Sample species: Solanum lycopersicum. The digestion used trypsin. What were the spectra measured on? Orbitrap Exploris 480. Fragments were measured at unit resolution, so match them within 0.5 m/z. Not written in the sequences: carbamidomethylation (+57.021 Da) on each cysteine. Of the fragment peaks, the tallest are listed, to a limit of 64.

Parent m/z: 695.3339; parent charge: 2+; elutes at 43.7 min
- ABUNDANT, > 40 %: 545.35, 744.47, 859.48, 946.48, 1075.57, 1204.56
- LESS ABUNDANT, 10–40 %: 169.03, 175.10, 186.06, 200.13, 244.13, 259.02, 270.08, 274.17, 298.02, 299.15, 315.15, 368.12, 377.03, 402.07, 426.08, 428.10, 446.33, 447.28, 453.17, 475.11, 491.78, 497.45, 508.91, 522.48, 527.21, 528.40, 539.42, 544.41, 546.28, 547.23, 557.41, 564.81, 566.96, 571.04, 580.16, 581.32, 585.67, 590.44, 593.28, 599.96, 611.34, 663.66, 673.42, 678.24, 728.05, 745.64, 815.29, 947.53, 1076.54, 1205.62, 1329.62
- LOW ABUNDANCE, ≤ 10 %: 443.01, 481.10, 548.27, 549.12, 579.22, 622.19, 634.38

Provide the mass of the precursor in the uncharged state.
Computed: 1388.653 Da. Method: (m/z − 1.00728) × 2.

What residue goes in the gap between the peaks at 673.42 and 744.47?
The separation is 71.05, consistent with alanine (A) at residue mass 71.04.

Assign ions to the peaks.
175.10 → y1
274.17 → y2
446.33 → y4
545.35 → y5
673.42 → y6
744.47 → y7
859.48 → y8
946.48 → y9
1075.57 → y10
1204.56 → y11
186.06 → b2
315.15 → b3
169.03 → b2-NH3
298.02 → b3-NH3
426.08 → b4-H2O
447.28 → y4 isotope
546.28 → y5 isotope
745.64 → y7 isotope
947.53 → y9 isotope
1076.54 → y10 isotope
1205.62 → y11 isotope

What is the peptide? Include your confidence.
* ANEESDAQVATVR - confident, 99%

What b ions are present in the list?
b2 and b3.

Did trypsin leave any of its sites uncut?
No site was missed.

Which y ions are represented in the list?
y1, y2, y4, y5, y6, y7, y8, y9, y10 and y11.